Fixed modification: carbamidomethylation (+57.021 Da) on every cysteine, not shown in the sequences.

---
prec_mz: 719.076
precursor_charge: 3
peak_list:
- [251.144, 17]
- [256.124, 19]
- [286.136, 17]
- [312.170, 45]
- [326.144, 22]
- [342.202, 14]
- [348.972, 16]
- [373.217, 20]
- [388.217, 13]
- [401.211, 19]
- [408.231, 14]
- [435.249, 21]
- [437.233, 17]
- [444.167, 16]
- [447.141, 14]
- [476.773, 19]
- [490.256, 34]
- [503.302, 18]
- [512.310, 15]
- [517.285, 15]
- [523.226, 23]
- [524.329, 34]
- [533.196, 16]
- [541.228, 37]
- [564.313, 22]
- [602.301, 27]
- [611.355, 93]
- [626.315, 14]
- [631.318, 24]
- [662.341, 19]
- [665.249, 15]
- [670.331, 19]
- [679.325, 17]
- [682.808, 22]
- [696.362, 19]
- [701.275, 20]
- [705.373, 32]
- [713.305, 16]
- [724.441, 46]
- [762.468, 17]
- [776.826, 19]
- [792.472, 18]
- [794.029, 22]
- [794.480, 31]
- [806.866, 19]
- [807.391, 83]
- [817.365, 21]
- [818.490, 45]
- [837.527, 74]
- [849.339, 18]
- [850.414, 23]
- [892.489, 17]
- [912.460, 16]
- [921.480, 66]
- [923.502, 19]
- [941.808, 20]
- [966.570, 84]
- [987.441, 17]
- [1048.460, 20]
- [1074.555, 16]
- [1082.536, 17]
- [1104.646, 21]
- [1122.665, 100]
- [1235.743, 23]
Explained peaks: {"524.329": "y4", "611.355": "y5 +S", "724.441": "y6 +L", "837.527": "y7 +L", "966.570": "y8 +E", "1122.665": "y10 +GV", "1235.743": "y11 +I", "564.313": "b5", "807.391": "b7 +DQ", "517.285": "b9(2+) +LI", "408.231": "y3-NH3", "1104.646": "y10-H2O", "286.136": "int(GVE)", "342.202": "int(VEL)"}
Candidate sequences: {"IHIAEDQLIGVELLSVLHR": "confident, 99%"}
Molecular formula: C97H163N27O28
Monoisotopic mass: 2154.2161 Da
Intensity explained: 37%
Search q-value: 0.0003
Species: Mus musculus
Neutral mass: 2154.206 Da

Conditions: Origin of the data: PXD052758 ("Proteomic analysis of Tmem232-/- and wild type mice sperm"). Sample from Mus musculus. Recorded for this sample: material: sperm from caudal epididymis; time: 8 weeks old; multiplexed genotypes: Tmem232 knockout and wild type. Cleavage enzyme: trypsin. The peptides were measured on timsTOF Pro. Processing: isotope clusters collapsed and converted to charge 1; other peaks left as measured.